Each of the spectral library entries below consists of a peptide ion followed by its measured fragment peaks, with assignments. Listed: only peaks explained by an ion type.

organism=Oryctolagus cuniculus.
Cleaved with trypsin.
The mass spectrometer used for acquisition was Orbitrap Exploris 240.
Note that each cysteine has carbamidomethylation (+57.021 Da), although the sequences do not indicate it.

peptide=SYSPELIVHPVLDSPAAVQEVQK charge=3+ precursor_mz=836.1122
110.071 41 immonium H
129.102 39 y(1)-H2O
130.087 11 y(1)-NH3
136.076 33 immonium Y
147.113 21 y(1)
223.108 100 a(2)
240.135 10 int. PAA
242.150 27 int. AAV
251.103 37 b(2)
258.143 13 y(2)-NH3
275.171 7 y(2)
299.172 16 int. AVQ
314.134 8 int. SPE
338.135 10 b(3)
340.190 12 int. PEL
374.241 7 y(3)
427.221 7 int. SPEL
453.275 8 int. PELI
485.275 11 y(9)(2+)
503.289 8 y(4)
596.306 6 int. PAAVQE
631.339 11 y(5)
689.404 15 int. PELIVH
730.412 13 y(6)
800.442 6 y(15)-H2O(2+)
801.450 14 y(7)
872.487 10 y(8)
969.541 17 y(9)
1056.579 13 y(10)
1085.108 8 y(20)(2+)
1085.605 14 y(20)(2+) M+1
1128.634 7 y(21)(2+)
1171.593 8 y(11)
1284.677 8 y(12)
1383.761 6 y(13)
1480.802 27 y(14)
Confidence in the match: 99%

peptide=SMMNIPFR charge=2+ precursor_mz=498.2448
112.087 3 immonium R-NH3
120.081 33 immonium F
157.109 2 y(1)-H2O
158.092 5 y(1)-NH3
175.119 37 y(1)
183.149 2 int. IP-CO
191.085 78 a(2)
200.140 5 int. NI-CO
201.069 4 b(2)-H2O
211.144 2 int. IP
217.133 8 int. PF-CO
218.096 4 int. MN-CO
219.080 34 b(2)
228.134 2 int. NI
245.129 9 int. PF
246.091 27 int. MN
305.161 7 y(2)-NH3
322.189 6 y(2)
350.120 3 b(3)
401.229 2 y(3)-H2O
402.214 41 y(3)-NH3
419.241 72 y(3)
464.165 3 b(4)
515.295 2 y(4)-NH3
532.324 23 y(4)
629.343 10 y(5)-NH3
646.367 61 y(5)
760.386 8 y(6)-NH3
777.408 100 y(6)
908.451 2 y(7)
Confidence in the match: 99%

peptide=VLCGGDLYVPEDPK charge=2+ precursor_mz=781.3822
129.102 46 y(1)-H2O
130.086 14 y(1)-NH3
133.043 38 immonium C(cam)
136.076 25 immonium Y
147.113 29 y(1)
185.165 47 a(2)
213.160 21 b(2)
226.157 10 y(2)-H2O
244.166 81 y(2)
275.082 8 int. CGG
342.130 25 int. PED
359.194 7 y(3)
373.190 6 b(3)
390.109 24 int. CGGD
441.197 8 int. VPED
585.289 100 y(5)
602.265 4 b(6)
684.360 19 y(6)
847.425 15 y(7)
1132.552 5 y(10)
1189.575 9 y(11)
1349.601 5 y(12)
Confidence in the match: 99%